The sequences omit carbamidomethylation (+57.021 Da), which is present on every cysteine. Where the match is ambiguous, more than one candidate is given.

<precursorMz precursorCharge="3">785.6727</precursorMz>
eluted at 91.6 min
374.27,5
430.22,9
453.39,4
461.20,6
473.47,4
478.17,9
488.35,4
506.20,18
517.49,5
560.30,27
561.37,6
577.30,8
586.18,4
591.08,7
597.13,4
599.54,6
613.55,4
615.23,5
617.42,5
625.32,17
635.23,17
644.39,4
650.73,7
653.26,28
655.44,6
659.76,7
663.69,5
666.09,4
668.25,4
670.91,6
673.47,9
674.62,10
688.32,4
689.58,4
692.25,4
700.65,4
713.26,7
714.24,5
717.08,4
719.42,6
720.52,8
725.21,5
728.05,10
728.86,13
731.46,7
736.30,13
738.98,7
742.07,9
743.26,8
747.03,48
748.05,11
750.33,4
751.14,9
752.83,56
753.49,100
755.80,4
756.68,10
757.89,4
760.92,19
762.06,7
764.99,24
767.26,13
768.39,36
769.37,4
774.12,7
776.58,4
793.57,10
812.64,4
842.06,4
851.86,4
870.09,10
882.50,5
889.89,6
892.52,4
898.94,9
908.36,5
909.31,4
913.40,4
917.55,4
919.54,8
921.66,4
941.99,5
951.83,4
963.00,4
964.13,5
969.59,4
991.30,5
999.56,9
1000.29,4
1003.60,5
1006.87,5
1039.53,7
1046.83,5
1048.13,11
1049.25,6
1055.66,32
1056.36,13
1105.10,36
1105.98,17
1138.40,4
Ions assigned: y5 560.30, y6 673.47, y8 917.55, y14^2 870.09, y15^2 919.54, y18^2 1048.13, b3 374.27, b6 617.42, b8 913.40, b18^2 1055.66, b19^2 1105.10, b13-H2O^2 768.39, b19-H3PO4^2 1056.36, parent-H3PO4^3 753.49, y5 isotope 561.37
Peptide call: FIIGSVS(+79.97)EDNS(+79.97)EDEISNLVK
Posterior probability: 0.70
Also possible: FIIGSVS(+79.97)EDNSEDEIS(+79.97)NLVK (prob. 0.15); FIIGS(+79.97)VSEDNS(+79.97)EDEISNLVK (prob. 0.10)
These differ only in where the modification sits.
Protein match: Acetyl-CoA carboxylase 1 (Acaca, Q5SWU9) | Position in protein: 19-38 | Organism: Mus musculus | Measured neutral mass: 2353.996 Da

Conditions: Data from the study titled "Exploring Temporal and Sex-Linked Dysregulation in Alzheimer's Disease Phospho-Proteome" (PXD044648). Sample species: Mus musculus. Experimental condition: material: hippocampus; time: 9 months of age; extract: TiO2-enriched phosphopeptides. The proteins had been digested by trypsin. MS2 spectra: CID, acquired on LTQ Orbitrap Elite. MS2 resolution: low (0.5 m/z tolerance).